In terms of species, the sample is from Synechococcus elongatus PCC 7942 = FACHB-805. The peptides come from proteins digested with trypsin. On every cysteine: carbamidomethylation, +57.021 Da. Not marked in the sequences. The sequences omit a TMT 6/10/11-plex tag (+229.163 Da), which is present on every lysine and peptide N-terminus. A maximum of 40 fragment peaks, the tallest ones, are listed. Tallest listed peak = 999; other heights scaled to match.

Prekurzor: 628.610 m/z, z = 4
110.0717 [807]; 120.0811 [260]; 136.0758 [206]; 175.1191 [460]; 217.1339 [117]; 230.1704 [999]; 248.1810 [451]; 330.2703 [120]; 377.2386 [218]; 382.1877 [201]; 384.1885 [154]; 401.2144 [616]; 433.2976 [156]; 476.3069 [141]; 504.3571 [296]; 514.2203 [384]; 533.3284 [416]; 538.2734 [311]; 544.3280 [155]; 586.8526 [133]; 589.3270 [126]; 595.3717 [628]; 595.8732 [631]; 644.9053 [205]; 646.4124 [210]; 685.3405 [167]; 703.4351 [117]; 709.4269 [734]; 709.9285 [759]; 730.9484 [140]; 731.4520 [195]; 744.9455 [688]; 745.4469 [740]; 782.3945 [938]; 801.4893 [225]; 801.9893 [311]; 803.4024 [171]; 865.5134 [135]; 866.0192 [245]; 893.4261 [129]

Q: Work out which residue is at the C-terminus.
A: Arginine, written R.

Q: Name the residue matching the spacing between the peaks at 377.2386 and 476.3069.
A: That is a gap of 99.0683, so it matches valine (V) (residue mass 99.0684).

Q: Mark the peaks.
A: 175.1191 = y1; 401.2144 = y3; 538.2734 = y4; 685.3405 = y5; 782.3945 = y6; 377.2386 = b1; 476.3069 = b2; 533.3284 = b3; 646.4124 = b4; 703.4351 = b5; 595.3717 = b7++; 644.9053 = b8++; 709.4269 = b9++; 744.9455 = b10++; 801.4893 = b11++; 865.5134 = b12++; 384.1885 = y3-NH3; 893.4261 = y7-NH3; 586.8526 = b7-NH3++; 382.1877 = int PFH; 544.3280 = int GEK; 110.0717 = imm. H; 120.0811 = imm. F; 230.1704 = intact tag; 595.8732 = b7++ isotope; 709.9285 = b9++ isotope; 745.4469 = b10++ isotope; 801.9893 = b11++ isotope; 866.0192 = b12++ isotope

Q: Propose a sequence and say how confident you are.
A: FVGLGEKVEALQPFHPER (0.99)

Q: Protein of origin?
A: Signal recognition particle protein (ffh, Q55311), residues 271 to 288; the same sequence is also encoded elsewhere (other genes: 1).

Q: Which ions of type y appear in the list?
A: y1, y3, y4, y5 and y6.